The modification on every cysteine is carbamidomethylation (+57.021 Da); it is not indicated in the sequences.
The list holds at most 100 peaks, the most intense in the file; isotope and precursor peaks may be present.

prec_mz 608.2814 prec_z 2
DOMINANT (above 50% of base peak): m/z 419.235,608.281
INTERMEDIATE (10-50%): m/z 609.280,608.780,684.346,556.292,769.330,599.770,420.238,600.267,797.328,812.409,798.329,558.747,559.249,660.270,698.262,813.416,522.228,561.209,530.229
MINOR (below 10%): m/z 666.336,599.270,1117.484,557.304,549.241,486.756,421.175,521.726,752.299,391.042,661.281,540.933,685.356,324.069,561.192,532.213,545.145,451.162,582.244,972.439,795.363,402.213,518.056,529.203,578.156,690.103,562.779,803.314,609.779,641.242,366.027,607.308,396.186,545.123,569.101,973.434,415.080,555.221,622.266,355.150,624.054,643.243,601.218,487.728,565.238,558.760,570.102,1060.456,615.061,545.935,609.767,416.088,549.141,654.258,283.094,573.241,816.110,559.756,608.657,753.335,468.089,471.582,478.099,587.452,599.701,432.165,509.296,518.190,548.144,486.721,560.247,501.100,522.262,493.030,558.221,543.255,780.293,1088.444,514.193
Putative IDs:
#1 VGSCQQHPFR, 99%
Formula: C51H78N18O15S; Calculated monoisotopic mass: 1214.5615 Da; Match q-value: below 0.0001; Observed mass: 1214.548 Da; Order not shown by the fragments: G2-S3, P8-R10
Matched peaks: 419.235 y3, 608.281 p^2, 609.280 p^2+2i, 608.780 p^2+i, 684.346 y5, 556.292 y4, 769.330 a7, 599.770 p-17^2, 420.238 y3+i, 600.267 p-17^2+i, 797.328 b7, 812.409 y6, 798.329 b7+i, 558.747 y9^2, 559.249 y9^2+i, 660.270 b6, 813.416 y6+i, 599.270 p-18^2, 521.726 y8-17^2, 685.356 y5+i, 532.213 b5, 972.439 y7, 402.213 y3-17, 609.779 p^2+3i, 973.434 y7+i, 643.243 b6-17, 559.756 y9^2+2i, 486.721 y7^2, 780.293 b7-17

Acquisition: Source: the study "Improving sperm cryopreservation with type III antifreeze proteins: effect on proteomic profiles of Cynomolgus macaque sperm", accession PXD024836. Recorded for this sample: organism: Macaca fascicularis; material: sperm. Digested with trypsin. Instrument | timsTOF Pro.